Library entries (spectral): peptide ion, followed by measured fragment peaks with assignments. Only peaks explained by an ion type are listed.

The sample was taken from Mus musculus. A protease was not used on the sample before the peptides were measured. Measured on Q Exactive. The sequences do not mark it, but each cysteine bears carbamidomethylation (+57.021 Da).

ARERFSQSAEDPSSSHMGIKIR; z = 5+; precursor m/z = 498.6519
- 1277.585 100 b11
- 1212.651 54 y11
- 1162.559 35 b10
- 1115.600 31 y10
- 1033.517 25 b9
- 962.480 16 b8
- 586.405 11 y5
- 1005.517 10 a9
- 120.081 10 immonium F
- 854.496 10 y7
- 944.469 10 b8-18
- 717.448 10 y6
- 1259.582 8 b11-18
- 1134.562 7 a10
- 941.534 7 y8
- 102.055 7 immonium E
- 110.072 6 immonium H
- 875.444 6 b7
- 104.053 4 immonium M
- 1327.689 3 y12
- 175.119 3 y1
- 597.828 3 y11-18^2
- 416.300 3 y3
- 185.092 2 PS internal
- 462.267 2 y8-18^2
- 847.456 2 a7
Assignment confidence: near certain